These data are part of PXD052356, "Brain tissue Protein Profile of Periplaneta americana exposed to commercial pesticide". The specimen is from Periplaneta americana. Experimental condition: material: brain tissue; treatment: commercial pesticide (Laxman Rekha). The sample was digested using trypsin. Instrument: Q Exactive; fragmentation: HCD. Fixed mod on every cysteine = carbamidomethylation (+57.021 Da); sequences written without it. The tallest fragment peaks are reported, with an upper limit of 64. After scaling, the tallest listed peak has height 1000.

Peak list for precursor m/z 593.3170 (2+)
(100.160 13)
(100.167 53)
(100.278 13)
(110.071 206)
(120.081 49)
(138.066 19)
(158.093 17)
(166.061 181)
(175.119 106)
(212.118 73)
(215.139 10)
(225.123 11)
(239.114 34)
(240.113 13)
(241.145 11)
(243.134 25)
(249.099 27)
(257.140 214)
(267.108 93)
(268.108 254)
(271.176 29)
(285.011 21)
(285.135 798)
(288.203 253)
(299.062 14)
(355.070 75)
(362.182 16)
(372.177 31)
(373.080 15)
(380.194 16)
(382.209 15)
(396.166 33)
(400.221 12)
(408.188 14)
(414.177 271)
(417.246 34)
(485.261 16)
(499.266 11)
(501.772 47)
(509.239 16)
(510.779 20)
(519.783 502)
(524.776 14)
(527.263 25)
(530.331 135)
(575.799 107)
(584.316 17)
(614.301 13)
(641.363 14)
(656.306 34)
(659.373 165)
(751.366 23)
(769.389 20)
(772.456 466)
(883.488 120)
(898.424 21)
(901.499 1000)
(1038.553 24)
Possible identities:
* FHELEIELR [firm]
Mods: none
Calculated monoisotopic mass: 1184.6190 Da
Precursor mass error: +0.4 ppm
Bond coverage: 8 of 8
Protein: Paramyosin (A0A2P0XJ16)
Taxon: Periplaneta americana
Residues whose order the peaks leave open: none
Peak labels: 110.071: immonium H | 120.081: immonium F | 158.093: y1-NH3 | 175.119: y1 | 215.139: internal-EL-CO | 225.123: internal-EL-H2O | 239.114: internal-HE-CO | 243.134: internal-EL | 249.099: internal-HE-H2O | 257.140: a2 | 267.108: internal-HE | 271.176: y2-NH3 | 285.135: b2 | 288.203: y2 | 362.182: internal-HEL-H2O | 372.177: internal-ELE | 380.194: internal-HEL | 396.166: b3-H2O | 400.221: y3-NH3 | 414.177: b3 | 417.246: y3 | 485.261: internal-ELEI | 499.266: a4 | 509.239: internal-HELE | 510.779: y8-H2O 2+ | 519.783: y8 2+ | 527.263: b4 | 530.331: y4 | 584.316: prec-H2O 2+ | 641.363: y5-H2O | 656.306: b5 | 659.373: y5 | 769.389: b6 | 772.456: y6 | 883.488: y7-H2O | 898.424: b7 | 901.499: y7 | 1038.553: y8